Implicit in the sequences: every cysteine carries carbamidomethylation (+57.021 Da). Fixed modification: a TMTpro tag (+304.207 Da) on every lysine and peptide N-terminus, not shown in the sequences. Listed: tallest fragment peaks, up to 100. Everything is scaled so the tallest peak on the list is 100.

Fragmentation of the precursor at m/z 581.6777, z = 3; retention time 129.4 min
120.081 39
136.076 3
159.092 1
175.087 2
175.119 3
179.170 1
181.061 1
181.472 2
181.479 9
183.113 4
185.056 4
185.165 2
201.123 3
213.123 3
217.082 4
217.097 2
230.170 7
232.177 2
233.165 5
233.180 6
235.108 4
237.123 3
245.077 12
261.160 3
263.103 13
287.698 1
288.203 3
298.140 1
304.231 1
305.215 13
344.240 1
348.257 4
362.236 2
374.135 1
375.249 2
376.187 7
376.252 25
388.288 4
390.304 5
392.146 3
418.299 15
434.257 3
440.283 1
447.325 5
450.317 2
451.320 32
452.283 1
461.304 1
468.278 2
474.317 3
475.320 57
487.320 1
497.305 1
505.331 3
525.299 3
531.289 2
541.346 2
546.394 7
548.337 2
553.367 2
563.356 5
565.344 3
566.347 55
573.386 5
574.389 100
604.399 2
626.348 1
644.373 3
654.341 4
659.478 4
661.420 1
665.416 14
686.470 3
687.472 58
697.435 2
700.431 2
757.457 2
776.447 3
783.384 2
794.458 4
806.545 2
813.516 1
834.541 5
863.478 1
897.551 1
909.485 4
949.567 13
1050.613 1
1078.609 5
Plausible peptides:
  GIVFLDEVDK	tentative
  GIVLFDEVDK	doubtful
Labelled peaks (top candidate): 120.081 (imm(F)); 217.082 (internal DE-CO); 233.165 (internal FL-CO); 245.077 (internal DE); 261.160 (internal FL); 305.215 (tag ion); 362.236 (b1); 376.187 (internal FLD); 447.325 (a2); 451.320 (y1); 475.320 (b2); 546.394 (a3); 548.337 (y2-H2O); 566.347 (y2); 574.389 (b3); 626.348 (y8-NH3(2+)); 665.416 (y3); 776.447 (y4-H2O); 794.458 (y4); 806.545 (a5); 834.541 (b5); 909.485 (y5); 949.567 (b6); 1050.613 (a7); 1078.609 (b7)

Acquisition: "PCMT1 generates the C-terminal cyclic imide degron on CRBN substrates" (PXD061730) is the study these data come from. The study's record names Homo sapiens and Mus musculus. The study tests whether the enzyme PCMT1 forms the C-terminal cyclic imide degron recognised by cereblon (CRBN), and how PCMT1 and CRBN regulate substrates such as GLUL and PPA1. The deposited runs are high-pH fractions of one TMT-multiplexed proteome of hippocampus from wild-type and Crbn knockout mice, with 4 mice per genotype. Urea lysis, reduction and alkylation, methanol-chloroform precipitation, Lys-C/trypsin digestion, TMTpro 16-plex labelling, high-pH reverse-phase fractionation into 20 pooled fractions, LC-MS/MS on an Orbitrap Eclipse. Recorded for this sample: run type: fraction series; material: hippocampus; tmt channels: wild type and Crbn knockout mice (4 each); fraction: 7. Proteolysis: trypsin. Mass spectrometer: Orbitrap Eclipse. Fragmentation method: HCD.